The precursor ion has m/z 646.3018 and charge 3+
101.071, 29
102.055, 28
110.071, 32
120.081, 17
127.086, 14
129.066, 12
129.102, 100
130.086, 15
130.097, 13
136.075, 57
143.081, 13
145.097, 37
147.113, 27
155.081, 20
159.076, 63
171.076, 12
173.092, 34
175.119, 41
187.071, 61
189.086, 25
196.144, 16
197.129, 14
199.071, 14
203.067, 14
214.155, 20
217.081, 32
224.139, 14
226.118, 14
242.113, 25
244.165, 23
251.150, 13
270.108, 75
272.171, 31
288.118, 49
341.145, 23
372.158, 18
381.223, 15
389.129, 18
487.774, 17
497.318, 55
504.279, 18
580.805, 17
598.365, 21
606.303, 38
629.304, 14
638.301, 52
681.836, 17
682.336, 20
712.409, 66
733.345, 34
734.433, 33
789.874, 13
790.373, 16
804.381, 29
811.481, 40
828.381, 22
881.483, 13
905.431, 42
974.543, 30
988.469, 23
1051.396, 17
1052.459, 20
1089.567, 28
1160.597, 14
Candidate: DATASESDADYVNTPKPR (99%)
Modified residues: none | Formula: C80H125N23O33 | Monoisotopic mass: 1935.8810 Da | Precursor error: +1.3 ppm | Cleavages seen: 13 of 17 | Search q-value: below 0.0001 | Order not fixed by the main ion series: D1-A2, S5-E6, S7-D8, P15-K16
Ion assignments:
102.055	imm. E
136.075	imm. Y
145.097	int(AT-28)
155.081	int(AT-18)
159.076	a2
173.092	int(AT)
175.119	y1
187.071	b2
189.086	int(SE-28)
199.071	int(SE-18)
203.067	int(SD)
217.081	int(SE)
270.108	b3-18
272.171	y2
288.118	b3
341.145	b4-18
389.129	int(SDAD)
487.774	y8(2+)
497.318	y4
580.805	y10(2+)
598.365	y5
681.836	y12(2+)
682.336	y12(2+) iso1
712.409	y6
789.874	y14(2+)
790.373	y14(2+) iso1
811.481	y7
974.543	y8
1089.567	y9
1160.597	y10

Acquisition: Origin (species): Drosophila melanogaster. Peptides were produced with trypsin as the protease. Acquisition: HCD on Q Exactive.